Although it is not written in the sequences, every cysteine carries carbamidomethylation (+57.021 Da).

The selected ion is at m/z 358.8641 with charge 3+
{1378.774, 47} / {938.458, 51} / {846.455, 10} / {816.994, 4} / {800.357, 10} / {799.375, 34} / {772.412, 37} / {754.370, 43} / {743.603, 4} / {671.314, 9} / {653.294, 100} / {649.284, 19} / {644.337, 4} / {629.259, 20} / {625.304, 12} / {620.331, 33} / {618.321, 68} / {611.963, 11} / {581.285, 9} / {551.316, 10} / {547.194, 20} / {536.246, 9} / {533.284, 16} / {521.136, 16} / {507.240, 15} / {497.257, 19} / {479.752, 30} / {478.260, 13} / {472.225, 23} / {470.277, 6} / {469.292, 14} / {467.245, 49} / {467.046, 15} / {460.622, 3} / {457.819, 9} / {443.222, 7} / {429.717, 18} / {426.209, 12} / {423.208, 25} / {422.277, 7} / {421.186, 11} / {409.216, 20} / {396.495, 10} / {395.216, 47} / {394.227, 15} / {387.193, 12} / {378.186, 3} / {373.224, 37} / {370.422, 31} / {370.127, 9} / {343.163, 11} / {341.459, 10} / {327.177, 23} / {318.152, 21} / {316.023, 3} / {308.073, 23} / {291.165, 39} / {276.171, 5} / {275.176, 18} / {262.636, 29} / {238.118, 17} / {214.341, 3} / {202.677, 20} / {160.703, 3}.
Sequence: TRHEEFKK - 90%
Molecular formula: C47H75N15O14; Calculated monoisotopic mass: 1073.5618 Da; Mass error: +8.1 ppm; Intensity explained: 24%; Bond coverage: 5 of 7; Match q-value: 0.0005; Protein's organism: Mus musculus
Ions assigned:
ion	m/z
b(4)++	262.64
b(5)-H2O++	318.15
b(3)-NH3	378.19
b(3)	395.22
y(6)++	409.22
y(3)	422.28
int RHE	423.21
y(7)-H2O++	478.26
b(4)-NH3	507.24
y(4)	551.32
a(5)	625.30
b(5)	653.29
b(6)	800.36

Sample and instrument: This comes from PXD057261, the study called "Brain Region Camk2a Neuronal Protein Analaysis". Taxonomy: Mus musculus. Sample details: extract: BONCAT-labelled protein enrichment (DBCO beads). Cleaved with trypsin. The instrument in this experiment was timsTOF Pro.